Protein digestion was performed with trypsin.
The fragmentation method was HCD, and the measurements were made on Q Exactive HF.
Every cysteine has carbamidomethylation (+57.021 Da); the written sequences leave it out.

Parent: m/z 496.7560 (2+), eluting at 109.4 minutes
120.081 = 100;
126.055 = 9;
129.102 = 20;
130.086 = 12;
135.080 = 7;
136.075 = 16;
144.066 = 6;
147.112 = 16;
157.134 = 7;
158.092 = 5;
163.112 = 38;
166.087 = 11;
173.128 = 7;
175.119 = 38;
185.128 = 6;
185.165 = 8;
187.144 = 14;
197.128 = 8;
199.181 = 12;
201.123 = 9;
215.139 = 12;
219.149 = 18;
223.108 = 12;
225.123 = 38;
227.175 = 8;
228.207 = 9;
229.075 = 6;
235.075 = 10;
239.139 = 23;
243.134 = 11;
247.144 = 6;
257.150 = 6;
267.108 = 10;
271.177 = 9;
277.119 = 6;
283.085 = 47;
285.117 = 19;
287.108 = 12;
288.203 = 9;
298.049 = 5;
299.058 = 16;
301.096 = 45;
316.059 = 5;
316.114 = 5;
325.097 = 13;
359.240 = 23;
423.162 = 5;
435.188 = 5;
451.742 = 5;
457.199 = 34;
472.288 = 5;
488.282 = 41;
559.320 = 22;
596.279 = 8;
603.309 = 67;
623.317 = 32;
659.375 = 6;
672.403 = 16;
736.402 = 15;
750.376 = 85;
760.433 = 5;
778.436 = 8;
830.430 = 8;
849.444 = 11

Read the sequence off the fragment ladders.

Converting the precursor at m/z 496.7560 (2+) to neutral mass gives 991.497 Da.

The y-ion series, read from the C-terminus, with a start of 19.018 (water plus a proton):
y1 175.119: +156.101 = R
y2 288.203: +113.084 = L/I
y3 359.240: +71.037 = A
y4 488.282: +129.042 = E
y5 603.309: +115.027 = D
y6 750.376: +147.067 = F
y7 849.444: +99.068 = V
Delta mass, final y ion to intact peptide (MH+): 143.06 = T with the terminal +42.01

b series, N-terminal residue first, counted from a proton (1.007):
b1 144.066: +143.059 = T with the terminal +42.01
b2 243.134: +99.068 = V

We match the spectrum to [+42.0106]-TVFDEAIR, calculated mass 991.497 Da. Note that the steps do not separate L from I.

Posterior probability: 0.90
Fragment ions: imm F 120.08, b1 144.07, internal-AI-CO 157.13, y1-NH3 158.09, y1 175.12, internal-AI 185.13, a2 215.14, internal-VF-CO 219.15, b2-H2O 225.12, b2 243.13, internal-VF 247.14, y2-NH3 271.18, y2 288.20, internal-DEA 316.11, y3 359.24, y4 488.28, y5 603.31, y6 750.38, y7 849.44